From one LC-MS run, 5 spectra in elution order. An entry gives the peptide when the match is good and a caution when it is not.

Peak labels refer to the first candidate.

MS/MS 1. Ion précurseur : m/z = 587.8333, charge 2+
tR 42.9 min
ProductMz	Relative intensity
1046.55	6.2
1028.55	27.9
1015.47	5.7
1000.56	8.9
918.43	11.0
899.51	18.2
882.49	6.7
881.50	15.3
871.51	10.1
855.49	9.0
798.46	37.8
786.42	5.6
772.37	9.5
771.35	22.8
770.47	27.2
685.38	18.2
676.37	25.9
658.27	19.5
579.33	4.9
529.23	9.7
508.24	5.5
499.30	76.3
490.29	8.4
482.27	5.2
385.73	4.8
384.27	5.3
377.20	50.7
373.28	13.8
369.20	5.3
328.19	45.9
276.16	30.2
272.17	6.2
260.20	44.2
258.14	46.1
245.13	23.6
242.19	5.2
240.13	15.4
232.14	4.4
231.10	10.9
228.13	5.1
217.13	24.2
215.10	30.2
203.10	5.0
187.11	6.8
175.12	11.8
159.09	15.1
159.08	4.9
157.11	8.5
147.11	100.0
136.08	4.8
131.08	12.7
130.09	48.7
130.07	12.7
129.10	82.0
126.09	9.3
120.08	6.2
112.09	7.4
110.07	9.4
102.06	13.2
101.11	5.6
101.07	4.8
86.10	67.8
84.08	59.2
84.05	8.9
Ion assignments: 84.05 = Imm-E-H2O, 84.08 = Imm-K-NH3, 86.10 = Imm-L/I, 101.11 = Imm-K, 102.06 = Imm-E, 112.09 = Imm-R-NH3, 129.10 = y1-H2O+, 130.09 = y1-NH3+, 147.11 = y1+, 159.09 = Imm-W, 187.11 = int VD-CO, 203.10 = int TE-CO, 215.10 = int VD, 231.10 = int TE, 258.14 = y2-H2O+, 276.16 = y2+, 377.20 = y3+, 384.27 = b3+, 482.27 = b4-NH3+, 490.29 = y4+, 499.30 = b4+, 676.37 = y5+, 685.38 = b5+, 770.47 = a6+, 798.46 = b6+, 871.51 = a7+, 881.50 = b7-H2O+, 882.49 = b7-NH3+, 899.51 = b7+, 1000.56 = a8+, 1028.55 = b8+
Call: RKVDWLTEK
Conf.: high, 90%
Mods: none
Error: +1.2 ppm
Bonds covered: 6 of 8
Neutral mass: 1173.652 Da
Stretches of unproven order: R1-V3

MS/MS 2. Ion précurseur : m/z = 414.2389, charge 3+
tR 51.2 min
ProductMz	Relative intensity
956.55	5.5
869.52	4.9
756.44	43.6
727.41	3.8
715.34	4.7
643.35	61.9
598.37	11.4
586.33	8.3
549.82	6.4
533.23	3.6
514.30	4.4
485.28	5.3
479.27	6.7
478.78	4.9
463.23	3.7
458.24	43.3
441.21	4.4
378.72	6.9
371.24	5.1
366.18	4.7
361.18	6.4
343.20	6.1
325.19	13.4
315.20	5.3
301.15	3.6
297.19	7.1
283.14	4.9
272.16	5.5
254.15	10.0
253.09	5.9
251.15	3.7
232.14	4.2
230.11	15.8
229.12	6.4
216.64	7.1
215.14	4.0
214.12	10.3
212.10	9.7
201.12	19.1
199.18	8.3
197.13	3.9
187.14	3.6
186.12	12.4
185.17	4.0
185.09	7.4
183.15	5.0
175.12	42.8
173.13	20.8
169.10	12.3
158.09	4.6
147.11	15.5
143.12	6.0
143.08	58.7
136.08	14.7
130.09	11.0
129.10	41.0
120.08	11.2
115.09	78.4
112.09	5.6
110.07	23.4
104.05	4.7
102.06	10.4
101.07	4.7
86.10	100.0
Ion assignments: 86.10 = Imm-L/I, 112.09 = Imm-R-NH3, 115.09 = a2+, 143.08 = b2+, 158.09 = y1-NH3+, 169.10 = int PA, 173.13 = int SI-CO, 175.12 = y1+, 186.12 = a3+, 201.12 = int SI, 212.10 = int AAS-H2O, 214.12 = b3+, 230.11 = int AAS, 254.15 = int ASI-H2O, 272.16 = int ASI, 297.19 = int KPA, 343.20 = y10+++, 361.18 = y3+, 378.72 = y7++, 441.21 = y4-NH3+, 458.24 = y4+, 478.78 = y9++, 514.30 = y10++, 549.82 = y11++, 586.33 = y5+, 643.35 = y6+, 756.44 = y7+, 869.52 = y8+, 956.55 = y9+
Call: AAAASILGKPADR
Conf.: very high, 99%
Mods: none
Error: +1.1 ppm
Bonds covered: 10 of 12
Neutral mass: 1239.695 Da
Stretches of unproven order: A11-D12

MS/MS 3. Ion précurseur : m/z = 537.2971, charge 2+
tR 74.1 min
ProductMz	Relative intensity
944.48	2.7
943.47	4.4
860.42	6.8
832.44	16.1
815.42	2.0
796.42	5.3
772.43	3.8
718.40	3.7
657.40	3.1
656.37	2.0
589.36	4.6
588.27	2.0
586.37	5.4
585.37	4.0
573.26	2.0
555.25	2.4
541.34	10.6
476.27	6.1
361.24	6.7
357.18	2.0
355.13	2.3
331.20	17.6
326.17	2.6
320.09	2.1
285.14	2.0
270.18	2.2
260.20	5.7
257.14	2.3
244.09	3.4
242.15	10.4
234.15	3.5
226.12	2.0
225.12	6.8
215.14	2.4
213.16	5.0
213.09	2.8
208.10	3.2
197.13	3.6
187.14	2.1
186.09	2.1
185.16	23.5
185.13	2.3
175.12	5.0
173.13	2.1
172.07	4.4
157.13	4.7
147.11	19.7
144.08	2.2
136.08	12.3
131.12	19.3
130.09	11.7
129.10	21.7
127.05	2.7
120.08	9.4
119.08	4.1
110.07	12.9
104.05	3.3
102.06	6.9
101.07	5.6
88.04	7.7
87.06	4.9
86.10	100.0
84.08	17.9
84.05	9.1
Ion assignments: 84.05 = Imm-E-H2O, 84.08 = Imm-K-NH3, 86.10 = Imm-L/I, 87.06 = Imm-N, 88.04 = Imm-D, 101.07 = Imm-Q, 102.06 = Imm-E, 129.10 = y1-H2O+, 130.09 = y1-NH3+, 147.11 = y1+, 187.14 = int TL-CO, 197.13 = int TL-H2O, 215.14 = int TL, 225.12 = b2-NH3+, 242.15 = b2+, 244.09 = int NE, 260.20 = y2+, 357.18 = int NEL, 361.24 = y3+, 476.27 = y4+, 589.36 = y5+, 718.40 = y6+, 815.42 = y7-NH3+, 832.44 = y7+, 943.47 = y8-NH3+
Call: LQNELDTLK
Conf.: low, 45%
Lower-ranked matches: LQNQ(+0.98)LDTIK (very low, 25%); LQN(+0.98)QLDTIK (very low, 15%)
Neutral mass: 1072.580 Da

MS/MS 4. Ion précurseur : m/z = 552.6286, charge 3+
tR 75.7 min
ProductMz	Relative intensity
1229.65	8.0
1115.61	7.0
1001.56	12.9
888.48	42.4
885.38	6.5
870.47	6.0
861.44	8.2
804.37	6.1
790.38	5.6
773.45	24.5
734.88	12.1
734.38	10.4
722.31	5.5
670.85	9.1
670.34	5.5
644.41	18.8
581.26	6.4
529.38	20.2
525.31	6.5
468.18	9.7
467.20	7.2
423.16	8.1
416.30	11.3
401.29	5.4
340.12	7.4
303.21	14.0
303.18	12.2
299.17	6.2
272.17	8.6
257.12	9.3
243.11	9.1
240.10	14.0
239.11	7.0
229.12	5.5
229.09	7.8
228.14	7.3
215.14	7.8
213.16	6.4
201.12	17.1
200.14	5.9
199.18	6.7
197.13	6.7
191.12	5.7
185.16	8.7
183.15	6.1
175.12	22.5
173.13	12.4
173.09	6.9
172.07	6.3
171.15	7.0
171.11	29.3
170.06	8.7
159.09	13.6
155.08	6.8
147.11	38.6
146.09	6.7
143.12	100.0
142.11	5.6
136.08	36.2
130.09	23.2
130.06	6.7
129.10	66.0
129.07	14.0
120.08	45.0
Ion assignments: 129.10 = y1-H2O+, 130.09 = y1-NH3+, 143.12 = a2+, 147.11 = y1+, 171.11 = b2+, 200.14 = y3-NH3++, 201.12 = int LD-CO, 228.14 = int VQ, 229.09 = int NN, 229.12 = int LD, 243.11 = int QN, 257.12 = int QQ, 299.17 = b3+, 303.21 = y2+, 416.30 = y3+, 529.38 = y4+, 644.41 = y5+, 670.85 = y11-NH3++, 734.38 = y12-H2O++, 734.88 = y12-NH3++, 773.45 = y6+, 870.47 = y7-H2O+, 888.48 = y7+, 1001.56 = y8+, 1115.61 = y9+, 1229.65 = y10+
Call: AVQQNNLDEDLIRK
Conf.: very high, 99%
Mods: none
Error: +0.1 ppm
Bonds covered: 12 of 13
Source protein: Ubiquitin-like modifier-activating enzyme 1 (UBA1, P22314)
Taxon: Homo sapiens
Neutral mass: 1654.864 Da
Stretches of unproven order: A1-V2

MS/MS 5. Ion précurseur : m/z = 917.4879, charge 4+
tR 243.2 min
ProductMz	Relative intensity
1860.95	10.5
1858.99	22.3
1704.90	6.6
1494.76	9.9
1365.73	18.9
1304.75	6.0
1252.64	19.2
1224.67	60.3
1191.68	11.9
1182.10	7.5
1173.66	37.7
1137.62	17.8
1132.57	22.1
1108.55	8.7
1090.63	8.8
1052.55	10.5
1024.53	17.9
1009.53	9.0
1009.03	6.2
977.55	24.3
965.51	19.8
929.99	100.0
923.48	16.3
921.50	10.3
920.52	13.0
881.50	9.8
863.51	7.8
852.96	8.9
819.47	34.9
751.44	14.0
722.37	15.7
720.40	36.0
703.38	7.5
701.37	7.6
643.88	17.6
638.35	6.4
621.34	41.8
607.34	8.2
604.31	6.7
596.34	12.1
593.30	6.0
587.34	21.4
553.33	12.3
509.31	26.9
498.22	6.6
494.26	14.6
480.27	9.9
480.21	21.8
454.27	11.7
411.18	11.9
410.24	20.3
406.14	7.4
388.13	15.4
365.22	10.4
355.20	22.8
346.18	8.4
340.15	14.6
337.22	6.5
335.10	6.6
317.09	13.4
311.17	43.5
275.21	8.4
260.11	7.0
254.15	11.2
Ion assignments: 260.11 = int VC(+57.02), 275.21 = y2+, 311.17 = b3+, 317.09 = int C(+57.02)SS-H2O, 335.10 = int C(+57.02)SS, 365.22 = int PGPL, 406.14 = int C(+57.02)SSA, 410.24 = int VPNV, 494.26 = int PGPLE, 509.31 = y4+, 604.31 = b6-NH3+, 607.34 = int PGPLEL, 621.34 = b6+, 638.35 = y5+, 703.38 = b7-NH3+, 720.40 = b7+, 751.44 = y6+, 819.47 = b8+, 852.96 = y15++, 920.52 = b9+, 923.48 = y8+, 929.99 = y17++, 965.51 = y18++, 977.55 = b10+, 1009.03 = y19++, 1009.53 = y19++ 13C, 1024.53 = y9+, 1052.55 = y20++, 1090.63 = b11+, 1132.57 = y21++, 1137.62 = y10+, 1173.66 = b12-H2O+, 1182.10 = y22++, 1191.68 = b12+, 1252.64 = y11+, 1304.75 = b13+, 1365.73 = y12+, 1494.76 = y13+, 1704.90 = y15+, 1858.99 = y17+
Call: PNVPNVVVTGLTLVC(+57.02)SSAPGPLELDLTGDLESFKK
Conf.: very high, 99%
Mods: carbamidomethylation on C15
Error: -0.0 ppm
Bonds covered: 25 of 34
Source protein: Rho GDP-dissociation inhibitor 1 (ARHGDIA, P52565)
Taxon: Homo sapiens
Neutral mass: 3665.922 Da
Stretches of unproven order: P1-V3, P4-V6, P19-G20, P21-L22, G28-D29, S32-F33

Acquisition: In terms of species, the sample is from Homo sapiens. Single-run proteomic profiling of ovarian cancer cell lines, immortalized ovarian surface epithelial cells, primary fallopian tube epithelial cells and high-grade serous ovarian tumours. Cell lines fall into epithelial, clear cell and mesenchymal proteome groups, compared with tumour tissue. Recorded for this sample: material: cell line; strain: OVSAHO. How were the ions fragmented? By HCD.